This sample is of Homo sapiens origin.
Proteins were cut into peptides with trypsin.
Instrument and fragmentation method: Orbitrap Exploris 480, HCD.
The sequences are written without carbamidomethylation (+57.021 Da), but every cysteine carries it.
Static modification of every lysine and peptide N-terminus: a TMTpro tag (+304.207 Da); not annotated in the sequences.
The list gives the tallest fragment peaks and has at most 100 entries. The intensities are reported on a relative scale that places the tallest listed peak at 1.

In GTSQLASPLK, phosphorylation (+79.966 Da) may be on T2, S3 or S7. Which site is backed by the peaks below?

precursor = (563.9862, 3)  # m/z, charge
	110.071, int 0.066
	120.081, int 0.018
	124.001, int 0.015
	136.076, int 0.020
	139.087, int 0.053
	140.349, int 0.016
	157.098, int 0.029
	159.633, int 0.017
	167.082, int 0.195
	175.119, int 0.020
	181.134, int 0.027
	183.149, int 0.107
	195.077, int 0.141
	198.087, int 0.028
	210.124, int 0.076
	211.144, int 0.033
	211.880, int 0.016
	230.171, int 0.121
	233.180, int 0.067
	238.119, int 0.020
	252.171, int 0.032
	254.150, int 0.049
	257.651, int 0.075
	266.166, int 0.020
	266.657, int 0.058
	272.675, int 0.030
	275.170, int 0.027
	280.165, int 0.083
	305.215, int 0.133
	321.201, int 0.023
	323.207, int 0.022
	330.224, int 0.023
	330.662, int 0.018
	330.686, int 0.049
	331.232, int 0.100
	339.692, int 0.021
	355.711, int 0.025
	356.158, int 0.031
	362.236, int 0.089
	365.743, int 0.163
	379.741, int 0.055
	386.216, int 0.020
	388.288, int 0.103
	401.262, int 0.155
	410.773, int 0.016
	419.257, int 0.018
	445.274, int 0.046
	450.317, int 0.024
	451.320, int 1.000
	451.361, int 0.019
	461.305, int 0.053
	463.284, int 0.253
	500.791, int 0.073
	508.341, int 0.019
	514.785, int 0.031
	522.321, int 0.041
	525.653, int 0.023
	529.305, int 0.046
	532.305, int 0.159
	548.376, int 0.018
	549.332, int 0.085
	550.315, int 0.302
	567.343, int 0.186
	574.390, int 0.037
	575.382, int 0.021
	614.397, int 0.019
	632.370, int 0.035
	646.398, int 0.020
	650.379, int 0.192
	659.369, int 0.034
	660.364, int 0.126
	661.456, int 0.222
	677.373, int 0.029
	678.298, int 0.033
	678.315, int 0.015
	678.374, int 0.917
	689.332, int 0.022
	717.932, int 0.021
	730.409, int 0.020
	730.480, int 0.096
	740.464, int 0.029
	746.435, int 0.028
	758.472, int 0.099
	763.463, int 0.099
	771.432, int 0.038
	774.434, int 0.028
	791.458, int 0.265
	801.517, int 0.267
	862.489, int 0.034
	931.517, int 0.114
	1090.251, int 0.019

Ion evidence (b3+ at 550.315, b4+ at 678.374 and b5+ at 791.458) fits S7, not S3. The ions b3+ at 550.315, b4+ at 678.374 and b5+ at 791.458 fit S7 and not T2. The location is S7: GTSQLAS[+79.9663]PLK.

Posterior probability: 99%
Peaks accounted for:
183.149  internal-PL-CO
211.144  internal-PL
305.215  intact tag
331.232  y3++
362.236  b1+
365.743  y4-H3PO4++
401.262  y5-H3PO4++
445.274  b2-H2O+
451.320  y1+
463.284  b2+
522.321  a3+
532.305  b3-H2O+
550.315  b3+
650.379  a4+
660.364  b4-H2O+
661.456  y3+
678.374  b4+
730.480  y4-H3PO4+
763.463  a5+
774.434  b5-NH3+
791.458  b5+
801.517  y5-H3PO4+
862.489  b6+
931.517  b7-H3PO4+